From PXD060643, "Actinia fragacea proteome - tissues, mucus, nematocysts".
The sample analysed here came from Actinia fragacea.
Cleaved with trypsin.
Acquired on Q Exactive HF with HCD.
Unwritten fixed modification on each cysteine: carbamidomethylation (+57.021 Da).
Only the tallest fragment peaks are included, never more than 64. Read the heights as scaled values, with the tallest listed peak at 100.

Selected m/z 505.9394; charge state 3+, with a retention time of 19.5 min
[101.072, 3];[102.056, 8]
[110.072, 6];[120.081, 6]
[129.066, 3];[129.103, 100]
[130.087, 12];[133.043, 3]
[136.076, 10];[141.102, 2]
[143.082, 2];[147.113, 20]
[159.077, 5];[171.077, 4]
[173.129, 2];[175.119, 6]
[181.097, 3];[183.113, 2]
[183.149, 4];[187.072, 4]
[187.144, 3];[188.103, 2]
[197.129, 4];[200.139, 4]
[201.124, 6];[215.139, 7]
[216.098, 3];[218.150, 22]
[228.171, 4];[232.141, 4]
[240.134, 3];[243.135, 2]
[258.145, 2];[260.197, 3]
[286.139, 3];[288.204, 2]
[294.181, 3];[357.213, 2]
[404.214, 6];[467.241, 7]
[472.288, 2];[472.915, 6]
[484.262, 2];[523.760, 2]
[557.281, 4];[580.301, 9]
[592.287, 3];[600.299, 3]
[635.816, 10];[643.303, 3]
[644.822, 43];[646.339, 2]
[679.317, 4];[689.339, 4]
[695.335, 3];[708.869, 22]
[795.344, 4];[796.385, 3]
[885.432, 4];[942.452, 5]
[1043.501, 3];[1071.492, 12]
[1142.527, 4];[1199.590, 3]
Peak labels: y1-H2O = 129.103 | y11++ = 644.822 | y2 = 218.150 | y12++ = 708.869 | y1 = 147.113 | y1-NH3 = 130.087 | y11-H2O++ = 635.816 | y10++ = 580.301 | immonium E = 102.056 | y4 = 404.214 | y2-NH3 = 201.124 | y12+++ = 472.915 | b2 = 228.171 | y2-H2O = 200.139 | b3 = 357.213 | y9++ = 523.760 | y6 = 646.339
Hits:
* VKELERDLEGEAK (0.99)
Modifications: none | Formula: C64H110N18O24 | Theoretical neutral mass: 1514.7940 Da | Matched intensity: 61% | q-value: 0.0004